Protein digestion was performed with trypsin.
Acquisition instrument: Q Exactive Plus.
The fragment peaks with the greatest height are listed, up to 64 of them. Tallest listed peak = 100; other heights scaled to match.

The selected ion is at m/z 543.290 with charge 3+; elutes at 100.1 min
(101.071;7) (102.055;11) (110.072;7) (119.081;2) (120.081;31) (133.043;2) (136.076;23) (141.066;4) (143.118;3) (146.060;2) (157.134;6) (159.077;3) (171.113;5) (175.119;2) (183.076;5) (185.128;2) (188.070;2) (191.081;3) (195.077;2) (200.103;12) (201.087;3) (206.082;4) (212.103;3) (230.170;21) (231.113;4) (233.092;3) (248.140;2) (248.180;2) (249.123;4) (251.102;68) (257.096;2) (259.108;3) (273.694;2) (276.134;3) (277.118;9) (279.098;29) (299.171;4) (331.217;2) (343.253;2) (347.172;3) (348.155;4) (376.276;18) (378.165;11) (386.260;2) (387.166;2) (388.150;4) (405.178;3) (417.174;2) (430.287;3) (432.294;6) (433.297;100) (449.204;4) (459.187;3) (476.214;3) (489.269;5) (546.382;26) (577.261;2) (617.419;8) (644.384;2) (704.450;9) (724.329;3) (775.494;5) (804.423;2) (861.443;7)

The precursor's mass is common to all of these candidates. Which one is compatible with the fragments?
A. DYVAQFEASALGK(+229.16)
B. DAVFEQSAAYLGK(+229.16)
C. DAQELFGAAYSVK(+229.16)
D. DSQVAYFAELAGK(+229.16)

Candidate A, DYVAQFEASALGK(+229.16).

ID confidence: 99%
Fragment matches: 101.071 = imm(Q), 102.055 = imm(E), 120.081 = imm(F), 136.076 = imm(Y), 141.066 = int AS-H2O, 143.118 = int VA-CO, 157.134 = int AL-CO, 159.077 = int AS, 171.113 = int VA, 183.076 = int EA-H2O, 185.128 = int AL, 200.103 = int AQ, 201.087 = int EA, 230.170 = intact tag, 248.140 = int QF-CO, 249.123 = int FE-CO, 251.102 = a2, 259.108 = int FE-H2O, 273.694 = y3^2, 276.134 = int QF, 277.118 = int FE, 279.098 = b2, 299.171 = int VAQ, 347.172 = int AQF, 348.155 = int FEA, 376.276 = y1, 378.165 = b3, 387.166 = int QFE-H2O, 405.178 = int QFE, 433.297 = y2, 449.204 = b4, 476.214 = int AQFE, 546.382 = y3, 577.261 = b5, 617.419 = y4, 704.450 = y5, 724.329 = b6, 775.494 = y6